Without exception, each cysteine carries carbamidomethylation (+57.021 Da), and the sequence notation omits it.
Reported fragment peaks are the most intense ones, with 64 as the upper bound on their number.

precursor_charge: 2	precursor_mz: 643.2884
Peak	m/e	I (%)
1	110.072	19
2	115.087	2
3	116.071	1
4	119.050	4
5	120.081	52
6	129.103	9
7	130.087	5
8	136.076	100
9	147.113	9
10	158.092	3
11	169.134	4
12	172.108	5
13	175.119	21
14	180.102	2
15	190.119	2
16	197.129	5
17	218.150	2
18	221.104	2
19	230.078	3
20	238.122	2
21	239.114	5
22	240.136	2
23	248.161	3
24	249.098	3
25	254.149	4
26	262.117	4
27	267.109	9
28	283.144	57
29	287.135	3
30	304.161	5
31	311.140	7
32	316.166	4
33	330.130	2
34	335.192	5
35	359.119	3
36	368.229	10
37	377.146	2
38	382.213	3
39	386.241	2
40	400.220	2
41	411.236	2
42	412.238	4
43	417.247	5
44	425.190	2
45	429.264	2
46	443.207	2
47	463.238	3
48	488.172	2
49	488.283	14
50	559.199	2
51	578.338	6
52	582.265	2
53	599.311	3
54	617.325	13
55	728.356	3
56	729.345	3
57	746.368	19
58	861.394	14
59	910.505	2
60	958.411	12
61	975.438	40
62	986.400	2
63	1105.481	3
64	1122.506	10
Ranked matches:
- YFNDEEALER [secure, 99%]
PTMs: none
Calculated monoisotopic mass: 1284.5622 Da
Share of listed intensity explained: 73%
Bond coverage: 9 of 9
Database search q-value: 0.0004
Order not fixed by the main ion series: none
Peak assignments:
y1 175.119
y2 304.161
y3 417.247
y4 488.283
y5 617.325
y6 746.368
y7 861.394
y8 975.438
y9 1122.506
b2 311.140
y1-NH3 158.092
y2-NH3 287.135
y3-NH3 400.220
y5-H2O 599.311
y6-H2O 728.356
y6-NH3 729.345
y8-NH3 958.411
y9-NH3 1105.481
a2 283.144
int. ND 230.078
int. FN 262.117
int. EEA 330.130
int. NDE 359.119
int. FND 377.146
immonium F 120.081
immonium Y 136.076

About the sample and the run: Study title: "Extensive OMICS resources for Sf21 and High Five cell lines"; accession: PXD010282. Species listed for the study: Spodoptera frugiperda and Trichoplusia ni. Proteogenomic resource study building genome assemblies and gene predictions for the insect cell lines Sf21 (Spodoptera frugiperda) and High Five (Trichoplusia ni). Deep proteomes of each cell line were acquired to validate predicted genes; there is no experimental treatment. Conditions of this sample: strain: Sf21; material: cells; extract: tryptic peptides, high pH reversed-phase prefractionated; method: MaxQuant Andromeda peak list, HCD FTMS. Proteolytic enzyme: trypsin. Fragment peaks have been charge-reduced to 1+ wherever their charge could be determined.